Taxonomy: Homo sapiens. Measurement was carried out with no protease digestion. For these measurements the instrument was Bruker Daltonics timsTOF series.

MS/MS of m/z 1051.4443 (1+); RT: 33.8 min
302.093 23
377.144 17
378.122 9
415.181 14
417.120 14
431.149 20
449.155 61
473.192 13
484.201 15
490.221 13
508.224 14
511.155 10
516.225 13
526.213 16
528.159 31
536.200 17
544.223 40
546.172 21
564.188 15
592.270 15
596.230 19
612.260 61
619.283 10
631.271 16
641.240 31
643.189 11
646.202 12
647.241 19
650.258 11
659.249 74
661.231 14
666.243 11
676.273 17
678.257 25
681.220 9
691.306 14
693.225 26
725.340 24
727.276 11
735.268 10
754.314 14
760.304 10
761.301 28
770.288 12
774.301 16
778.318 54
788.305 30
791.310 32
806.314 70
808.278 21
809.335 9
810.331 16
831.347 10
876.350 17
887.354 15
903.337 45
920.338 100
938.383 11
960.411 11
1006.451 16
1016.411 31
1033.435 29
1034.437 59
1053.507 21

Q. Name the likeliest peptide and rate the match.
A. LEDGEDFNL
Match confidence: 0.99

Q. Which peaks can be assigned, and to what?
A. b(8) 920.34 | b(6) 659.25 | b(7) 806.31 | precursor-NH3 1034.44 | a(7) 778.32 | b(8)-NH3 903.34 | b(5) 544.22 | y(7)-H2O 791.31 | b(6)-H2O 641.24 | b(7)-H2O 788.31 | precursor-H2O 1033.44 | int. EDG 302.09 | y(6)-H2O 676.27 | int. DFN 377.14 | b(5)-H2O 526.21 | y(4) 508.22 | int. DGED 417.12 | b(4) 415.18 | a(5) 516.23 | y(4)-H2O 490.22 | y(8) 938.38 | y(5)-H2O 619.28 | y(7) 809.34

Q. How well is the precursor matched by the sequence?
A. Calculation gives m/z 1051.4578, hence an error of -12.9 ppm.

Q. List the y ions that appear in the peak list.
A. y4, y7 and y8.

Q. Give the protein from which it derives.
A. Keratin, type I cytoskeletal 18 (KRT18, P05783), residues 384 to 392.

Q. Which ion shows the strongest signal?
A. m/z 920.338 is labelled b(8), which refers to the first 8 residues (LEDGEDFN), charge 1+.